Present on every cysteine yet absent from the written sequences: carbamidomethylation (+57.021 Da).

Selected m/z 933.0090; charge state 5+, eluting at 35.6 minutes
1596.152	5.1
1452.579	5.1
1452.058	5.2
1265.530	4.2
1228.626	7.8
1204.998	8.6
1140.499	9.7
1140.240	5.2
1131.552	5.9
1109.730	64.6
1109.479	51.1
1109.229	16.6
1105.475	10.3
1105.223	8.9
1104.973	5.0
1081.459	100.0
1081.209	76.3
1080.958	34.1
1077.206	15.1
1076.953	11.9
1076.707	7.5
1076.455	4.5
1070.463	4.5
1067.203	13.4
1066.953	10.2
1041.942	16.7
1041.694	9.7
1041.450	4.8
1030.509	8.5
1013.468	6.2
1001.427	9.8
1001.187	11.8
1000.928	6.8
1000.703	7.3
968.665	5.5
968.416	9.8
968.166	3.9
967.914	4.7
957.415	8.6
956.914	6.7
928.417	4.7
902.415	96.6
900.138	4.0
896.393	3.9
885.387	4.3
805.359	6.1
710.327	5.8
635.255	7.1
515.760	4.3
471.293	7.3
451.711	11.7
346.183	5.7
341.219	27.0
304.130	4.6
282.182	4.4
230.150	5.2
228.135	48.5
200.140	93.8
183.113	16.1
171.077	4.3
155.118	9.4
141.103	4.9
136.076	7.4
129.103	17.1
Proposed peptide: NLIGTYMCICGPGYQRRPDGEGCVDENECQTKPGICENGR [probable, 90%]
Explained intensity: 45%
Bonds covered: 11 of 39
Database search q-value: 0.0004
Taxon: Homo sapiens
Order taken from the database: N1-L2, G4-D19, G20-D25, E26-E28, C29-Q30, G34-I35, C36-E37, N38-R40
Ion assignments:
m/z 136.076: imm. Y
m/z 200.140: a2
m/z 228.135: b2
m/z 230.150: int TK
m/z 341.219: b3
m/z 346.183: y3
m/z 451.711: y8^2+
m/z 515.760: y9^2+
m/z 635.255: y5
m/z 710.327: y12^2+
m/z 805.359: y7
m/z 885.387: y8-NH3
m/z 896.393: y15^2+
m/z 902.415: y8
m/z 957.415: b25^3+
m/z 1030.509: y9
m/z 1081.459: b28^3+
m/z 1131.552: y10
m/z 1204.998: y21^2+

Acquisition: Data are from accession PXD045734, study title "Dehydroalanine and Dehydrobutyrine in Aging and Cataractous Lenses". Sample source (organism): Homo sapiens. Recorded for this sample: material: lens fiber cells; extract: urea-insoluble fraction. Enzymatic digestion was performed using trypsin. Instrument used: Q Exactive. Fragmentation used: HCD.